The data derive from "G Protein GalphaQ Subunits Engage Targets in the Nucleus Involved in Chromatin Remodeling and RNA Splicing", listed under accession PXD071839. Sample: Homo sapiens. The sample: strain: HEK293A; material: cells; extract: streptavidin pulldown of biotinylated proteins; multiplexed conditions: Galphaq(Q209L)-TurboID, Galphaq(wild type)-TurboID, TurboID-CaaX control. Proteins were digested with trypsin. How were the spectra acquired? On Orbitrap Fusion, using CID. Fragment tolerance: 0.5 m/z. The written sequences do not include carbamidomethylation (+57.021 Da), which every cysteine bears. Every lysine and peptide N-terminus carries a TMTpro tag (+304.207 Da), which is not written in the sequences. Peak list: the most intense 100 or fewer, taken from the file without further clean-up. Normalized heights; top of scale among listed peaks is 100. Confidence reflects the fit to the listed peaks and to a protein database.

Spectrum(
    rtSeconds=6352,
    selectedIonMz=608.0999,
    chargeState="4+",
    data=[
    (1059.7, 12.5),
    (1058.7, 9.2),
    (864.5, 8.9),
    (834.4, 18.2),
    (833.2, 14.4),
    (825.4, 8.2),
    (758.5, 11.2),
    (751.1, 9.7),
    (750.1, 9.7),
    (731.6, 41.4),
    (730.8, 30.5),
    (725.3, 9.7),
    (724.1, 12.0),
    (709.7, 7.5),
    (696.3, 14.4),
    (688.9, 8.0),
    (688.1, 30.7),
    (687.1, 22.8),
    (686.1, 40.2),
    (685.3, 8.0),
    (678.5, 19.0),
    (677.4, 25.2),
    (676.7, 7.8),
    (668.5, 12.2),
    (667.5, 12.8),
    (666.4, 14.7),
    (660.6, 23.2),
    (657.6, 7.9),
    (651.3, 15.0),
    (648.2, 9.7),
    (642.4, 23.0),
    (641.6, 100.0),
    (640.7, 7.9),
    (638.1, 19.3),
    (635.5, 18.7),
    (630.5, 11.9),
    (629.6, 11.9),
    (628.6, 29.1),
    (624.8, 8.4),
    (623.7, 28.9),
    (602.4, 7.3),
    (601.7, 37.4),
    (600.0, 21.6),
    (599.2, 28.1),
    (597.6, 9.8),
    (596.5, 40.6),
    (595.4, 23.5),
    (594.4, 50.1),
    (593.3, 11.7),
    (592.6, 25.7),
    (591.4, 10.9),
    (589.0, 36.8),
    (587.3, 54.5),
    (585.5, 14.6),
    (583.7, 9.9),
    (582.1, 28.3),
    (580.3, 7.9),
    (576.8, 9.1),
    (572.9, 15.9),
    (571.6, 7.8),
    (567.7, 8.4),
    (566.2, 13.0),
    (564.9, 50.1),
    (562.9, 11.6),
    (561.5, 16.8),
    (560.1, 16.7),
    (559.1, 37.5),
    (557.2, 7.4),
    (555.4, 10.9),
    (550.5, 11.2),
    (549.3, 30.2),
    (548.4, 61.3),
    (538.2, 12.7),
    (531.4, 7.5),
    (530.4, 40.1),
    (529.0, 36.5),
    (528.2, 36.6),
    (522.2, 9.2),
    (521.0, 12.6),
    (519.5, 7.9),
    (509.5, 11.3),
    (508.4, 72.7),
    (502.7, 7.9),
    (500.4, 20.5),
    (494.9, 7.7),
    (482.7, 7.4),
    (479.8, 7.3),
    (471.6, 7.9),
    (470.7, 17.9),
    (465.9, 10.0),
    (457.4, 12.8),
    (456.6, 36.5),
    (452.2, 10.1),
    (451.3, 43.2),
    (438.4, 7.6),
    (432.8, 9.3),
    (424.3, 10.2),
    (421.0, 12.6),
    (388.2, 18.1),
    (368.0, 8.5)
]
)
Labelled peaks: y1 = 451.3 | y2 = 508.4 | y6^2 = 657.6 | y7^2 = 686.1 | b7^2 = 465.9 | b8 = 1059.7 | b8^2 = 530.4 | b9^2 = 559.1 | b11^2 = 688.1 | y1 M+1 = 452.2 | y2 M+1 = 509.5
Assignment: GPSLASLEGEEDKGK
Chance of being right: 0.99
Mods: only the fixed ones; Chemical formula: C87[13C]21H180N20[15N]6O35; Theoretical neutral mass: 2428.3631 Da; Error: +3.0 ppm; Cleavages seen: 6 of 14; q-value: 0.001; Source protein: A-kinase anchor protein 1, mitochondrial (AKAP1, Q92667); Residues the ladder does not order: G1-L7, D12-K13